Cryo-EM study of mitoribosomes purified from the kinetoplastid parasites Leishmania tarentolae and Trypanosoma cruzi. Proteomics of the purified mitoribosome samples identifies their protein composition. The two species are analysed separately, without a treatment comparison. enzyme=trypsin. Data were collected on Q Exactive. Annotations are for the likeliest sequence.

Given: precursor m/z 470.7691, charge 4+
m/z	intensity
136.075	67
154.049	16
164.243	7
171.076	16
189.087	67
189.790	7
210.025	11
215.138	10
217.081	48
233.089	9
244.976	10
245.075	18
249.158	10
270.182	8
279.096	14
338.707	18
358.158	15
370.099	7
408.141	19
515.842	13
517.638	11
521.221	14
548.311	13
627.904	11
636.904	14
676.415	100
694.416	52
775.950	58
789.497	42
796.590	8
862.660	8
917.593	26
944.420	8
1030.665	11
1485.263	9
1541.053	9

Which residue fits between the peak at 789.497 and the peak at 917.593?
Taking the difference yields 128.096, in agreement with lysine (K), residue mass 128.095.

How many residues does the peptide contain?
The peptide is 15 residues long.

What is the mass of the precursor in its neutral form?
1879.047 Da, calculated as (m/z − 1.00728) × 4.

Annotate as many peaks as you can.
y5 676.415, y5^2+ 338.707, y6 +L 789.497, y7 +K 917.593, y8 +L 1030.665, y8^2+ 515.842, y10^2+ +EL 636.904, y11^2+ +D 694.416, y12^2+ +Y 775.950, y12^3+ 517.638, b2 +SE 217.081, y10-H2O^2+ 627.904, a2 189.087, internal DE 245.075, internal YD 279.096, internal DEL 358.158, internal YDE 408.141, internal EIYD 521.221, Imm-Y 136.075

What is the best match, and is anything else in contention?
SEIYDELLKLPLRYK 0.99

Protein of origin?
Uncharacterized protein (C4B63_31g116, A0A2V2VD42, Trypanosoma cruzi), residues 154 to 168 (shared; other genes: 2).

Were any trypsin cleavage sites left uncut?
n = 2; after K9 and R13.